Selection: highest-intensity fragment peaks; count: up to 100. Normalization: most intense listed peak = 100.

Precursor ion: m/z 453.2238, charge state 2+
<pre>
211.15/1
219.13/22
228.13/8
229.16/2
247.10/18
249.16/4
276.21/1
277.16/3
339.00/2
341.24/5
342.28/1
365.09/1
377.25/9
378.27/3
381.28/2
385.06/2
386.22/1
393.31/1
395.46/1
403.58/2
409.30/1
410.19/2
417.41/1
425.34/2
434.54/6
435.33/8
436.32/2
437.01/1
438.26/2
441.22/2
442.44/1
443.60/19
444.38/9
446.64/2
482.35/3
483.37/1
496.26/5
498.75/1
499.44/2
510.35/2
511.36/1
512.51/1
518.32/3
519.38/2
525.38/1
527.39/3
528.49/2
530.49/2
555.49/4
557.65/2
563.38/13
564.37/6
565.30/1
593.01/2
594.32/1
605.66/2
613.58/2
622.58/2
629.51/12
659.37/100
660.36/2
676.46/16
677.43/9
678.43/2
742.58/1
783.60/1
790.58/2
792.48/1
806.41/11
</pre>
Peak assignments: a2 (219.13), b2 (247.10), y3 (381.28), y4 (496.26), y5 (659.37), y5 13C (660.36), y6 (806.41)
Best match: VFYDFSK (85%)
Modifications: none
Calculated monoisotopic mass: 904.4331 Da
Precursor error: -0.0 ppm
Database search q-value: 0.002
Precursor neutral mass: 904.433 Da
Stretches of unproven order: F5-K7

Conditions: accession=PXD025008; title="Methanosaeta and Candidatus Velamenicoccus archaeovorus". Conditions of this sample: run type: fraction series; organism: Methanosaeta and Candidatus Velamenicoccus archaeovorus (enrichment culture); material: cells; medium: methanogenic medium with limonene as carbon source; extract: 10 000 S pellet (10kS cells); fraction: gel slice 10. Digestion enzyme: trypsin. Precursors were fragmented using CID; instrument: LTQ Orbitrap Velos. Low-resolution MS/MS; allow 0.5 m/z on fragment masses.